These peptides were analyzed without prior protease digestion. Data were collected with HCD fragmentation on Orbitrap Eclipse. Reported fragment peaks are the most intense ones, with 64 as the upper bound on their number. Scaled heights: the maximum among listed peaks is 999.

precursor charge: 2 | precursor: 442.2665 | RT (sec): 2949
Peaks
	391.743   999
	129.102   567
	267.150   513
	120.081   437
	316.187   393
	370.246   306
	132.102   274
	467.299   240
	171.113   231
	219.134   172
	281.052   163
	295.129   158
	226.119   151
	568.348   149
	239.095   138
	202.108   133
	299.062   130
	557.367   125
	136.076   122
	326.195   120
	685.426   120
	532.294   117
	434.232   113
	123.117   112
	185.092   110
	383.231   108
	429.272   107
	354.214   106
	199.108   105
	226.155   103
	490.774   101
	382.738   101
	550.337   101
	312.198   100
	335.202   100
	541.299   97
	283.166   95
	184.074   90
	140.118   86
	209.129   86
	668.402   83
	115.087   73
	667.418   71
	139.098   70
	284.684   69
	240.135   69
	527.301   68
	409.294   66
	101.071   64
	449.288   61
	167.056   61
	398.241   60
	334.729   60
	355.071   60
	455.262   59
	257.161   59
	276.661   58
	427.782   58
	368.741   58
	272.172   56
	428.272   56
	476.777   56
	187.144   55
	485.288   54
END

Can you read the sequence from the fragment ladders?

Precursor (2+) at m/z 442.2665: neutral mass 882.518 Da.

y ladder, starting at 19.018 for water plus a proton, read from the C-terminus:
y1 132.102: +113.084 = L/I
y2 219.134: +87.032 = S
y3 316.187: +97.053 = P
y4 429.272: +113.085 = L/I
y5 557.367: +128.095 = K
y6 685.426: +128.059 = Q
Gap from the last y ion to MH+: 198.10 = perhaps P + T (order unknown)

b ladder (N-terminus first), start = proton (1.007):
b2 199.108: +198.101 = perhaps P + T (order unknown)
b4 455.262: +256.154 = perhaps K + Q (order unknown)
b5 568.348: +113.086 = L/I
The last b ion falls 297.17 short of MH+ minus water, which corresponds to a stretch of undetermined residues

Combined: <gap 198.101>QKLPSL. These steps give only the mass of each gap. L stands for leucine or isoleucine, which have the same mass.

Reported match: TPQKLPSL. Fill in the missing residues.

Gap 198.101 -> TP (198.100)
Calculated mass 882.517 Da; observed 882.518 Da.

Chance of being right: 0.99
Fragment matches:
m/z 132.102: y1
m/z 219.134: y2
m/z 316.187: y3
m/z 429.272: y4
m/z 557.367: y5
m/z 685.426: y6
m/z 391.743: y7(2+)
m/z 199.108: b2
m/z 455.262: b4
m/z 568.348: b5
m/z 667.418: y6-H2O
m/z 668.402: y6-NH3
m/z 382.738: y7-H2O(2+)
m/z 383.231: y7-NH3(2+)
m/z 550.337: b5-H2O
m/z 171.113: a2
m/z 354.214: internal PQK
m/z 370.246: internal QKL
m/z 467.299: internal PQKL
m/z 101.071: imm(Q)